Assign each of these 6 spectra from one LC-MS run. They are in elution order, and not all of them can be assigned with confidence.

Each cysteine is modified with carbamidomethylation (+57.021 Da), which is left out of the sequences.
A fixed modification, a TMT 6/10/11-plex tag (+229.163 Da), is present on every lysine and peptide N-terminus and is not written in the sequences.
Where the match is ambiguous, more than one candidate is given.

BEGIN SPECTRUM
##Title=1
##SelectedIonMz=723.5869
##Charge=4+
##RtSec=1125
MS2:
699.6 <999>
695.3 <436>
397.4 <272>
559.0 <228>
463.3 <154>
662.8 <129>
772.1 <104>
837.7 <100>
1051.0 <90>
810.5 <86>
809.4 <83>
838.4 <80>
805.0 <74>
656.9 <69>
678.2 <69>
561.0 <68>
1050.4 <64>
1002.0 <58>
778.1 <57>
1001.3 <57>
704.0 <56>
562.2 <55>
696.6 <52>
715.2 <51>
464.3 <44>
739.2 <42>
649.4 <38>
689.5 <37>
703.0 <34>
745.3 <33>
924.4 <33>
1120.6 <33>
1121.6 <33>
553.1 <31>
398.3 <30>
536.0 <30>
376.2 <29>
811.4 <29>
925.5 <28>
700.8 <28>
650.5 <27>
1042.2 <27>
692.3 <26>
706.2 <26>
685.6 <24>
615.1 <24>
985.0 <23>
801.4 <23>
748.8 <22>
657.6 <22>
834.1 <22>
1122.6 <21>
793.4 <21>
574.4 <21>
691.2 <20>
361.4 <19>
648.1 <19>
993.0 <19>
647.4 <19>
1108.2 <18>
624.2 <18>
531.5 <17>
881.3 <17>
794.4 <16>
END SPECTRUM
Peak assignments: 376.2 is y1 +K; 463.3 is y2 +S; 649.4 is y4 +SV; 809.4 is y5 +C; 924.4 is y6 +D; 1120.6 is y8 +PV; 678.2 is b3 +REY; 793.4 is b4 +D; 397.4 is b4++; 695.3 is b15+++; 837.7 is b12-H3PO4++; 464.3 is y2 iso1
Rank 1: REYDHMNGSRES(ph)PVDCSVSK (65%); alternatively REYDHMNGS(ph)RESPVDCSVSK (20%)

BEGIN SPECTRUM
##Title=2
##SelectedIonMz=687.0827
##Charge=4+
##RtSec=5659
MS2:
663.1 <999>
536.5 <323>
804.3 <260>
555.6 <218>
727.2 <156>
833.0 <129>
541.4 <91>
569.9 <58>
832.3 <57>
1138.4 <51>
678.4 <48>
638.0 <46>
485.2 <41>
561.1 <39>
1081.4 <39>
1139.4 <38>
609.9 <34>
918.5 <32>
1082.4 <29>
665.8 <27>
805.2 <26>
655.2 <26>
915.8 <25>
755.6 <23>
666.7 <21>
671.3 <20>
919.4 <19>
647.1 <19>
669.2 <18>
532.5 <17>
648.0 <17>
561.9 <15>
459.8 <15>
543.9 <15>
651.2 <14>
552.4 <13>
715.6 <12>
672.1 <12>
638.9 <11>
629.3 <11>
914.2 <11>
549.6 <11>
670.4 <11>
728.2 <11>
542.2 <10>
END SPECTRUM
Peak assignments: 678.4 is y11++; 727.2 is y12++ +P; 755.6 is y13++ +G; 536.5 is y14+++ +P; 832.3 is y15++ +G; 555.6 is y15+++; 804.3 is b5; 918.5 is b6 +N; 1081.4 is b7 +Y; 541.4 is b7++; 1138.4 is b8 +G; 919.4 is b6 iso1; 1082.4 is b7 iso1; 1139.4 is b8 iso1
Rank 1: ETNDDNYGPGPSLRPPNVACWR with an M+1 precursor (90%)

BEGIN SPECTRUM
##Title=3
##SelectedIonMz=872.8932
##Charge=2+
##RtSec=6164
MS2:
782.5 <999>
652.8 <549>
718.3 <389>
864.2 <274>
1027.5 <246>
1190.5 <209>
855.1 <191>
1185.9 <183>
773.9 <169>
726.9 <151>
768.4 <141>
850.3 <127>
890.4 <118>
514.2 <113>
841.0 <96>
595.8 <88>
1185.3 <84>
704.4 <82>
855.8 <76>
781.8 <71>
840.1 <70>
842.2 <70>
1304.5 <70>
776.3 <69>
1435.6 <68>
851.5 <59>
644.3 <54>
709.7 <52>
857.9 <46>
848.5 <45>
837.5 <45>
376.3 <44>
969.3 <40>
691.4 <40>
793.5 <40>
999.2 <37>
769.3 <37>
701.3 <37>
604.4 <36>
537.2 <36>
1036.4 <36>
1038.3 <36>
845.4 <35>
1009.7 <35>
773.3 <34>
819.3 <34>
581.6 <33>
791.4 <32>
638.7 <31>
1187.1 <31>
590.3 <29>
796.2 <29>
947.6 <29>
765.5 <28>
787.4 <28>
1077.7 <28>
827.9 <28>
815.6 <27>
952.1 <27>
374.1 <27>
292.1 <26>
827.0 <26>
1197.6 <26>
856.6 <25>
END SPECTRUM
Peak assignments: 718.3 is y5; 969.3 is y7 +NH; 590.3 is b3 +LCS; 776.3 is b4 +W; 890.4 is b5 +N; 1027.5 is b6 +H; 514.2 is b6++; 1190.5 is b7 +Y; 595.8 is b7++; 1304.5 is b8 +N; 652.8 is b8++; 1435.6 is b9 +M; 782.5 is b10++ +Q; 292.1 is y2-H2O; 537.2 is y4-H2O; 701.3 is y5-NH3; 864.2 is parent-H2O++
Rank 1: LCSWNHYNMQY (99%)

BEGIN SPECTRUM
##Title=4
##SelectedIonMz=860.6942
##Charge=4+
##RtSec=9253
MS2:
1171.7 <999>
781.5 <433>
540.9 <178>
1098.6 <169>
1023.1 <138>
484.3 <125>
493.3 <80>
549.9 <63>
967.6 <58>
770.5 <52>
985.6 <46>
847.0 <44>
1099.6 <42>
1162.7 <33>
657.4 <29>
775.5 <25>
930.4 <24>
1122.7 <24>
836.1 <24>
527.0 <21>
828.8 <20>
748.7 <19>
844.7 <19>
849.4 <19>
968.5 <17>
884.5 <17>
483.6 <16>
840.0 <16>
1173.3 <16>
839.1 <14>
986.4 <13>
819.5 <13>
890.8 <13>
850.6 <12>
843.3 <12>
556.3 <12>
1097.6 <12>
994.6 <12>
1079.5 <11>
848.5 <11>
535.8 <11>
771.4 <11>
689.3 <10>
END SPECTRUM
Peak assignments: 930.4 is y18++; 1023.1 is y20++ +GQ; 1171.7 is y23++ +PSL; 781.5 is y23+++; 657.4 is b4; 770.5 is b5 +L; 985.6 is b7 +NT; 493.3 is b7++; 1098.6 is b8 +I; 549.9 is b8++; 1122.7 is y23-H3PO4++; 1162.7 is y23-H2O++; 771.4 is b5 iso1; 986.4 is b7 iso1
Rank 1: LVNTLNTIPSLGQS(ph)PGPVVVSNNSSAHGSQR (65%); alternatively LVNTLNTIPSLGQSPGPVVVSNNSSAHGS(ph)QR (5%); alternatively LVNTLNTIPSLGQSPGPVVVS(ph)NNSSAHGSQR (5%)

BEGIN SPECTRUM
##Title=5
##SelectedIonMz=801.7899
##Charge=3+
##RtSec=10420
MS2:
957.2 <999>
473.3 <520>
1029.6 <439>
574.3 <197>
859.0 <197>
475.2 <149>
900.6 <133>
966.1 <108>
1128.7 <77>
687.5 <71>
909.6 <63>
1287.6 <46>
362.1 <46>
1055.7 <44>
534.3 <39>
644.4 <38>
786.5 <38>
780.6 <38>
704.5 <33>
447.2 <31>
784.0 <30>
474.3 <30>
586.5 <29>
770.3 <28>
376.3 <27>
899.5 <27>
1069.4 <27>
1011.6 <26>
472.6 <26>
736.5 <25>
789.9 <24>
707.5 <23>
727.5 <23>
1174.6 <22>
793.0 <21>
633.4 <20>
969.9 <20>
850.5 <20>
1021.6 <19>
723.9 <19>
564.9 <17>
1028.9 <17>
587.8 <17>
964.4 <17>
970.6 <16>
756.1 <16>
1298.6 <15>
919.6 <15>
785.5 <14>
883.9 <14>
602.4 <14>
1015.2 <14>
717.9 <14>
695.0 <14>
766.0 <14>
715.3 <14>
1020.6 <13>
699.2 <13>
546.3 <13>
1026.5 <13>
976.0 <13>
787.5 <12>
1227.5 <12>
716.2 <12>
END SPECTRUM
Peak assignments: 376.3 is y1 +K; 473.3 is y2 +P; 586.5 is y3 +I; 687.5 is y4 +T; 786.5 is y5 +V; 1174.6 is b10; 1287.6 is b11 +I; 644.4 is b11++; 859.0 is b15++; 909.6 is b16++ +T; 966.1 is b17++ +I; 736.5 is b13-H2O++; 900.6 is b16-H2O++; 957.2 is b17-H2O++; 474.3 is y2 iso1; 787.5 is y5 iso1
Rank 1: GS(fo)YGDLGGPIITTQVTIPK (85%)

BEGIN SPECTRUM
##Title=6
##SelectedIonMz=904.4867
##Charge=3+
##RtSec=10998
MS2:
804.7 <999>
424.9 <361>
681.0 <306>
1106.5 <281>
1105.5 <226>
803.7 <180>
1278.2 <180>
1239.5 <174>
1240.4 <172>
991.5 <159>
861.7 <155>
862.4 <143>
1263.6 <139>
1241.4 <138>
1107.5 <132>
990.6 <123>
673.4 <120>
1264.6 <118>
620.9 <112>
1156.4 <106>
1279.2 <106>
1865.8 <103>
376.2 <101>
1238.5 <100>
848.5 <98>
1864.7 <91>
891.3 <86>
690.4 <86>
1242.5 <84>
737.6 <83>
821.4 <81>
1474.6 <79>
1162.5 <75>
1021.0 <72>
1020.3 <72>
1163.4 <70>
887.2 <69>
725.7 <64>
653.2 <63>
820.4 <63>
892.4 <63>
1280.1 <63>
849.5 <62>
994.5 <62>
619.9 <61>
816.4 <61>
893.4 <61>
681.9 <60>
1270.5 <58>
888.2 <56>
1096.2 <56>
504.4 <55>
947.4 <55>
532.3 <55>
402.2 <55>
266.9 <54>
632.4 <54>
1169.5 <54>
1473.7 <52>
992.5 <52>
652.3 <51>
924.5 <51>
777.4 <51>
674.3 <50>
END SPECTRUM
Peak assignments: 376.2 is y1 +K; 532.3 is y2 +R; 266.9 is y2++; 848.5 is y6; 424.9 is y6++; 861.7 is y14++; 1020.3 is y17++ +FAV; 402.2 is b2 +GD; 673.4 is b5 +SAL; 820.4 is b6 +F; 891.3 is b7 +A; 990.6 is b8 +V; 1105.5 is b9 +N(deam); 1162.5 is b10 +G; 816.4 is b14-H2O++; 674.3 is b5 iso1; 849.5 is y6 iso1; 892.4 is b7 iso1; 1163.4 is b10 iso1
Rank 1: GDSALFAVN(deam)GFNILVDGGSDRK (85%)

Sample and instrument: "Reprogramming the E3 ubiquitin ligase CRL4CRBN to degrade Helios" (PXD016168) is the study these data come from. Organism: Homo sapiens. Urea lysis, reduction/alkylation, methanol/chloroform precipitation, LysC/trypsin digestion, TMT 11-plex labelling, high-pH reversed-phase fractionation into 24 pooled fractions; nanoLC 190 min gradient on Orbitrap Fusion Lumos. Sample conditions: run type: fraction series; strain: Jurkat; material: cells; health: T-cell acute lymphoblastic leukemia cell line; time: 4 hours; tmt channels: vehicle (DMSO) x3, ALV1 1 µM, ALV2 1 µM; fraction: 4. For digestion, trypsin was used. Spectra were recorded on Orbitrap Fusion Lumos using CID fragmentation. Low-resolution MS/MS; allow 0.5 m/z on fragment masses.